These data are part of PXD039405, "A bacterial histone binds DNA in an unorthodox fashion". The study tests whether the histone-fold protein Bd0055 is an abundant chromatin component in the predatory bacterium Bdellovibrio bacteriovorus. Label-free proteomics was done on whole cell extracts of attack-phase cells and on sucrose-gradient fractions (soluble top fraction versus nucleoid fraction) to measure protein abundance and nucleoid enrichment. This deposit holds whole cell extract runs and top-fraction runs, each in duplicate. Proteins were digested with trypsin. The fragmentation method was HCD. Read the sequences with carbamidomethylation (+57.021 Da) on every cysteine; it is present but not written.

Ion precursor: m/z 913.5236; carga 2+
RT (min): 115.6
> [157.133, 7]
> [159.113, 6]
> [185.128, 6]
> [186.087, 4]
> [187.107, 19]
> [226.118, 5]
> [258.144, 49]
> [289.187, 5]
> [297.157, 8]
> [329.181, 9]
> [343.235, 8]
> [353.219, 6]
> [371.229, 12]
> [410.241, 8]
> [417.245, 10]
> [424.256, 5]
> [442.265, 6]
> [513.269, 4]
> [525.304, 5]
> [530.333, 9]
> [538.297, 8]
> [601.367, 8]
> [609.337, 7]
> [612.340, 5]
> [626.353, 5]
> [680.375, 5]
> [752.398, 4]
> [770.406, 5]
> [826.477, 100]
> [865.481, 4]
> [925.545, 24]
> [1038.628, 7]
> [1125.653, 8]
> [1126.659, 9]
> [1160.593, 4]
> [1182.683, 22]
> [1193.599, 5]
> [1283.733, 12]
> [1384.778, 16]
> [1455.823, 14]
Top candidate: SVAIATTGSLVPQALQAAK [99%]
Modifications: none | Monoisotopic mass: 1825.0309 Da | Bond coverage: 14 of 18 | Protein: Transketolase (B9G79_02120, A0A1Z3N4N1) | Residues: 550-568 | Species: Bdellovibrio bacteriovorus | Precursor neutral mass: 1825.033 Da | Order not fixed by the main ion series: S1-V2, P12-Q13, A17-K19
Assigned peaks: 289.187 is y3; 417.245 is y4; 530.333 is y5; 601.367 is y6; 826.477 is y8; 925.545 is y9; 1038.628 is y10; 1125.653 is y11; 1182.683 is y12; 1283.733 is y13; 1384.778 is y14; 1455.823 is y15; 187.107 is b2; 258.144 is b3; 371.229 is b4; 442.265 is b5; 353.219 is b4-18; 424.256 is b5-18; 525.304 is b6-18; 626.353 is b7-18; 770.406 is b9-18; 159.113 is a2; 343.235 is a4; 157.133 is internal AI-28; 185.128 is internal AI; 226.118 is internal PQ; 297.157 is internal PQA; 410.241 is internal PQAL; 538.297 is internal PQALQ; 609.337 is internal PQALQA; 1126.659 is y11 iso1